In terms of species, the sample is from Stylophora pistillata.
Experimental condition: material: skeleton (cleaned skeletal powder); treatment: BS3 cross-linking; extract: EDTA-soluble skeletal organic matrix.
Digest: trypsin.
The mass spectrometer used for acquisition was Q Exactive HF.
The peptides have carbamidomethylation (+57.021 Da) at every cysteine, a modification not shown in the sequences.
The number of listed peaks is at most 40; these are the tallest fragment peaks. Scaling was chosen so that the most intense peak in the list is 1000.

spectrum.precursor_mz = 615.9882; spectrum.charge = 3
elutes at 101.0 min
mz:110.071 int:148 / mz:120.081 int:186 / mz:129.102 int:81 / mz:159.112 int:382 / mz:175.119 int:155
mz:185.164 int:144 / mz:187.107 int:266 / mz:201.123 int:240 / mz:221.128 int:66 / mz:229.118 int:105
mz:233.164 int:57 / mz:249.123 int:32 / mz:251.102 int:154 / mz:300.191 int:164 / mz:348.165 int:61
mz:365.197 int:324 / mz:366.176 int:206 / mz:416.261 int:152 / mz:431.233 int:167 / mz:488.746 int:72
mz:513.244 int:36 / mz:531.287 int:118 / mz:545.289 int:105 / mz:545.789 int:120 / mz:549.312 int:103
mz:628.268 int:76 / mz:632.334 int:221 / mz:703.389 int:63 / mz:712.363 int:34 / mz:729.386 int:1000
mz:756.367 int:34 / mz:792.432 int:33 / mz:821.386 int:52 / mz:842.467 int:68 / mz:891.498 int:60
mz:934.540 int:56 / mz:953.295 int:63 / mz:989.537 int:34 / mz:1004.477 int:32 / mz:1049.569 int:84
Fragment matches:
175.12  y1 +R
416.26  y3 +LQ
531.29  y4 +D
632.33  y5 +T
729.39  y6 +P
365.20  y6^2
842.47  y7 +L
989.54  y8 +F
229.12  b2 +DL
366.18  b3 +H
513.24  b4 +F
628.27  b5 +D
756.37  b6 +K
1004.48  b8 +TF
712.36  y6-17
348.17  b3-18
201.12  a2
221.13  int TF-28
249.12  int TF
110.07  Imm-H
120.08  Imm-F
Peptide call: DLHFDKTFLPTDLQR - 99%
PTMs: none
Calculated monoisotopic mass: 1844.9421 Da
Mass error: +0.4 ppm
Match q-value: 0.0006
Species: Stylophora pistillata
Neutral mass: 1844.943 Da
Order taken from the database: D1-L2, L13-Q14